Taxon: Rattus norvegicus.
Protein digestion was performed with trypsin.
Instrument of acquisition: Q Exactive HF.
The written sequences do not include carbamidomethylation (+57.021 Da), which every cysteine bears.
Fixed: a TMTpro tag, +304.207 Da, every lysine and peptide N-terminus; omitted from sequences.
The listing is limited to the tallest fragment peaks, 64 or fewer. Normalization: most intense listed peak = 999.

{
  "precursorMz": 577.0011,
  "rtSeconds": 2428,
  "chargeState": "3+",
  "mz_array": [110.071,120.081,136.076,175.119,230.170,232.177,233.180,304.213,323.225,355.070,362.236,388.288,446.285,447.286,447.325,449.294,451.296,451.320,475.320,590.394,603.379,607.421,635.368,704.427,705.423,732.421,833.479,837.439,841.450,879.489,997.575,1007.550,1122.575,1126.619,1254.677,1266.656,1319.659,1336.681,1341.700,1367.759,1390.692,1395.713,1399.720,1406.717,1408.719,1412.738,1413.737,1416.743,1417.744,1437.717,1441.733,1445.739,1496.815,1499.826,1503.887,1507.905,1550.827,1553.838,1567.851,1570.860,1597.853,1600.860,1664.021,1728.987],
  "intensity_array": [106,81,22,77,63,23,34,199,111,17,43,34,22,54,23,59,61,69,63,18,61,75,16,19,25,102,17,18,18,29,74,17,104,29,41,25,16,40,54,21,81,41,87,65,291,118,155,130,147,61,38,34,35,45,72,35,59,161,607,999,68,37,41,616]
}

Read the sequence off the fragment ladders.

For the precursor at m/z 577.0011 in charge state 3+, the neutral mass is 1727.981 Da.

y series, C-terminal residue first, counted from water plus a proton (19.018):
y1 175.119: +156.101 = R
y2 607.421: +432.302 = K(+304.21)
y(n) 997.575: +390.154 = residues left unassigned
y(n) 1126.619: +129.044 = E
y(n) 1254.677: +128.058 = Q
y(n) 1367.759: +113.082 = L/I
From the last y ion to the whole peptide (MH+): 361.23 = G with the terminal +304.21

b series, N-terminal end first, starting from the mass of a proton (1.007):
b1 362.236: +361.229 = G with the terminal +304.21
b2 475.320: +113.084 = L/I
b3 603.379: +128.059 = Q
b4 732.421: +129.042 = E
b5 879.489: +147.068 = F
b6 1007.550: +128.061 = Q
b7 1122.575: +115.025 = D
The whole peptide (MH+ - H2O) lies 588.40 above the last b ion, matching maybe K(+304.21) + R; order not shown

We match the spectrum to GIQEFQDKR, calculated mass 1727.982 Da. Caveat: nothing in these steps tells L from I.

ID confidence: 0.99
Matched peaks: y1 at 175.119, y2 at 607.421, y2++ at 304.213, y5 at 997.575, y6 at 1126.619, y7 at 1254.677, y8 at 1367.759, b1 at 362.236, b2 at 475.320, b3 at 603.379, b4 at 732.421, b5 at 879.489, b6 at 1007.550, b7 at 1122.575, y2-NH3 at 590.394, y3-NH3 at 705.423, y4-NH3 at 833.479, a2 at 447.325, a4 at 704.427, prec at 1728.987, immonium F at 120.081